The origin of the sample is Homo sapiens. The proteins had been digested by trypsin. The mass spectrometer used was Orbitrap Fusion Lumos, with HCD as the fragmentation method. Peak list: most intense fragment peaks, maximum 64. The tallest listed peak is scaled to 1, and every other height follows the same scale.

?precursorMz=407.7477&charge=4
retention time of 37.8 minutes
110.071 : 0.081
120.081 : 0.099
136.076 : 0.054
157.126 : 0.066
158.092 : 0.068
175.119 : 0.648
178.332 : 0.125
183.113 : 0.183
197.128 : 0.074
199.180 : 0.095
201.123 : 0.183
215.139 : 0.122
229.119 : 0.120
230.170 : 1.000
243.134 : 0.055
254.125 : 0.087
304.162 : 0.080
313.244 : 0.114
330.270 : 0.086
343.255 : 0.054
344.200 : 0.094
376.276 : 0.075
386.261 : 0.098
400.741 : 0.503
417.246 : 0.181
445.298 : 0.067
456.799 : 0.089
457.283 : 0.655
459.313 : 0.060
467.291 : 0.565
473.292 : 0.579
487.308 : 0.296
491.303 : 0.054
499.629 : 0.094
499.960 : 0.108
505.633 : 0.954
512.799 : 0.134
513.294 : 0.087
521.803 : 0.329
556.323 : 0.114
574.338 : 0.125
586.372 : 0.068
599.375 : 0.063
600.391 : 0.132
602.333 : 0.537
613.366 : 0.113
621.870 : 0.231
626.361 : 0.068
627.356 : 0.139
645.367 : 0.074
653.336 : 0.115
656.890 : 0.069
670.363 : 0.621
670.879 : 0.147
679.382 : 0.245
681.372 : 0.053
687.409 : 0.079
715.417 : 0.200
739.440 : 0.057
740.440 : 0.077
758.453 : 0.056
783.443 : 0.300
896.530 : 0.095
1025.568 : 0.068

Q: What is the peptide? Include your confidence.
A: IDK[TMT6plex]ELINRIER
Match confidence: 0.99

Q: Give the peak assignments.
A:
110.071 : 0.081 [?]
120.081 : 0.099 [?]
136.076 : 0.054 [?]
157.126 : 0.066 [?]
158.092 : 0.068 [y1-NH3]
175.119 : 0.648 [y1]
178.332 : 0.125 [?]
183.113 : 0.183 [?]
197.128 : 0.074 [?]
199.180 : 0.095 [?]
201.123 : 0.183 [a2]
215.139 : 0.122 [internal EL-CO]
229.119 : 0.120 [b2]
230.170 : 1.000 [intact tag]
243.134 : 0.055 [internal EL]
254.125 : 0.087 [?]
304.162 : 0.080 [y2]
313.244 : 0.114 [?]
330.270 : 0.086 [?]
343.255 : 0.054 [?]
344.200 : 0.094 [y5^2]
376.276 : 0.075 [?]
386.261 : 0.098 [?]
400.741 : 0.503 [y6^2]
417.246 : 0.181 [y3]
445.298 : 0.067 [internal DK[TMT6plex]-CO]
456.799 : 0.089 [?]
457.283 : 0.655 [y7^2]
459.313 : 0.060 [internal K[TMT6plex]E-CO]
467.291 : 0.565 [y9^3]
473.292 : 0.579 [internal DK[TMT6plex]]
487.308 : 0.296 [internal K[TMT6plex]E]
491.303 : 0.054 [?]
499.629 : 0.094 [?]
499.960 : 0.108 [?]
505.633 : 0.954 [y10^3]
512.799 : 0.134 [y8-H2O^2]
513.294 : 0.087 [y8-NH3^2]
521.803 : 0.329 [y8^2]
556.323 : 0.114 [y4-NH3]
574.338 : 0.125 [?]
586.372 : 0.068 [b3]
599.375 : 0.063 [?]
600.391 : 0.132 [internal K[TMT6plex]EL]
602.333 : 0.537 [internal DK[TMT6plex]E]
613.366 : 0.113 [?]
621.870 : 0.231 [?]
626.361 : 0.068 [?]
627.356 : 0.139 [?]
645.367 : 0.074 [?]
653.336 : 0.115 [?]
656.890 : 0.069 [?]
670.363 : 0.621 [y5-NH3]
670.879 : 0.147 [?]
679.382 : 0.245 [?]
681.372 : 0.053 [?]
687.409 : 0.079 [?]
715.417 : 0.200 [b4]
739.440 : 0.057 [?]
740.440 : 0.077 [?]
758.453 : 0.056 [?]
783.443 : 0.300 [y6-NH3]
896.530 : 0.095 [y7-NH3]
1025.568 : 0.068 [y8-NH3]

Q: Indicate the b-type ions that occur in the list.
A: b2, b3 and b4.

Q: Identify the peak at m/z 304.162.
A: m/z 304.162 is identified as y2, representing the last 2 residues (ER), charge 1+.

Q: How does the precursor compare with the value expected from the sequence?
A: Calculated m/z: 407.7478; error: -0.2 ppm.

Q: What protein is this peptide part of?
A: Tryptophan--tRNA ligase, cytoplasmic (WARS1, P23381), residues 112 to 122.